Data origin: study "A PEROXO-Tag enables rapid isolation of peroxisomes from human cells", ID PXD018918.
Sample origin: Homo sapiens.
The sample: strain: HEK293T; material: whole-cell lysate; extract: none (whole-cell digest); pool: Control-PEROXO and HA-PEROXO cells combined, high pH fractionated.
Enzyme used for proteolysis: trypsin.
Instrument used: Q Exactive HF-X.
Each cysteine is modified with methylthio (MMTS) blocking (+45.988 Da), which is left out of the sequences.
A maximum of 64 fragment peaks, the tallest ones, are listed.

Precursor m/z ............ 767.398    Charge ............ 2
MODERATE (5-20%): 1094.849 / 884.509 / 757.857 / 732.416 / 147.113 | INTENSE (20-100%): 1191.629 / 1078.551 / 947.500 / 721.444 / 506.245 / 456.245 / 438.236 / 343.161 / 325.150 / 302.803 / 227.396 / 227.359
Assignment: ENVIMSQILPCIK
Estimated confidence: almost certain
Elemental formula: C66H116N16O19S3 | Theoretical neutral mass: 1532.7765 Da | Matched intensity: 72% | Bonds covered: 6 of 12 | Source protein: Serine/threonine-protein phosphatase 2A 65 kDa regulatory subunit A alpha isoform (PPP2R1A, P30153) | Location: 319-331 | Species: Homo sapiens | Residues whose order the peaks leave open: E1-V3, S6-Q7, P10-I12
Ions assigned: 506.245 -> y4, 1078.551 -> y9, 343.161 -> b3, 1191.629 -> y10, 947.500 -> y8, 438.236 -> b4-H2O, 456.245 -> b4, 325.150 -> b3-H2O, 732.416 -> y6, 147.113 -> y1